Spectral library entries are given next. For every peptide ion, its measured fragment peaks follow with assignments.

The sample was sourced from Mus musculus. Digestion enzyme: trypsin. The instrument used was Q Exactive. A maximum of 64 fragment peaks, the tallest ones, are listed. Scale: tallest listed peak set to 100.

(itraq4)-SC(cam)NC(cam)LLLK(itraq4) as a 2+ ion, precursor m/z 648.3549
110.071 4
133.043 3 imm. C(cam)
145.109 26 tag ion
163.119 4
204.146 14 a1
228.182 7
232.141 20 b1
246.127 3 internal C(cam)L-CO
246.193 5
248.070 5
274.122 4 internal C(cam)L
275.081 12 internal C(cam)N
290.210 3
291.215 100 y1
301.199 3
344.102 3
362.112 3
364.177 9 a2
374.161 3 b2-H2O
379.139 5
387.206 5 internal C(cam)LL
388.164 8 internal NC(cam)L
392.172 9 b2
404.299 74 y2
409.198 3
414.283 3
415.206 3
431.134 3
435.111 9 internal C(cam)NC(cam)
457.185 3
478.220 6 a3
501.251 3 internal NC(cam)LL
506.215 22 b3
517.383 34 y3
522.144 9
523.241 5
527.367 3
531.247 3
544.217 4
548.196 4 internal C(cam)NC(cam)L
575.237 24
590.207 3
618.199 3
630.467 16 y4
635.228 4
638.251 23 a4
639.348 3 p-H2O^2+
639.846 9 p-NH3^2+
666.246 49 b4
688.320 18
734.308 5
751.335 13 a5
762.302 4 b5-NH3
779.330 43 b5
790.499 12 y5
864.420 6 a6
875.385 3 b6-NH3
892.414 27 b6
904.540 9 y6
1005.499 6 b7
1064.570 11 y7
1133.590 5
1134.581 5
1151.602 49
ID confidence: 99%